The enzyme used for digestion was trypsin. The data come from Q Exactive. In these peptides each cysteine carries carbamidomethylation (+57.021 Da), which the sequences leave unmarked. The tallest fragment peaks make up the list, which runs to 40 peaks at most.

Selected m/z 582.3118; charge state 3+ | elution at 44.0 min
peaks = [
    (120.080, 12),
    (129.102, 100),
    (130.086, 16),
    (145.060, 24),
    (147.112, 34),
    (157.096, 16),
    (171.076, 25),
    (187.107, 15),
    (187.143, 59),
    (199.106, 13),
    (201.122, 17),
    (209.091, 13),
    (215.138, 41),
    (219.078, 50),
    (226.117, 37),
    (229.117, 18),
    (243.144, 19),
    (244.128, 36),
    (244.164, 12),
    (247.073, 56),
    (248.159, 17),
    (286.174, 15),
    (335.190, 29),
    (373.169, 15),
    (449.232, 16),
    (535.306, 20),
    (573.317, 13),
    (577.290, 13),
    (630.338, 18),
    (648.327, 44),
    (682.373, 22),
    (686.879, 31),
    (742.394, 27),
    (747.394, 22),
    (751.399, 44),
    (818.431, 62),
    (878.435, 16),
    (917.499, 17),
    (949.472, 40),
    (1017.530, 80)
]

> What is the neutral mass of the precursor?
1743.914 Da, which is the difference m/z − 1.00728 multiplied by 3.

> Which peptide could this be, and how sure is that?
SGVELNKPTHFTVSTK
Match confidence: 0.99

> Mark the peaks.
120.080 → immonium F
129.102 → y1-H2O
130.086 → y1-NH3
145.060 → b2
147.112 → y1
157.096 → GV internal
187.107 → VS internal
199.106 → PT internal
201.122 → TV internal
226.117 → b3-H2O
229.117 → VE internal
243.144 → NK internal
244.128 → b3
248.159 → y2
335.190 → y3
373.169 → b4
535.306 → y5
573.317 → y10^2+
630.338 → y11^2+
682.373 → y6
686.879 → y12^2+
742.394 → y13-H2O^2+
751.399 → y13^2+
1017.530 → y9

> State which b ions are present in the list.
b2, b3 and b4.

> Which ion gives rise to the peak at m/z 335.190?
Ion: y3. m/z: 335.190. Corresponds to the last 3 residues (STK), charge 1+.

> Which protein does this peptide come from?
Filamin A (flna, A0A671TIY6), residues 927 to 942.

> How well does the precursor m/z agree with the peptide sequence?
Calculated m/z 582.3125 implies an error of -1.1 ppm.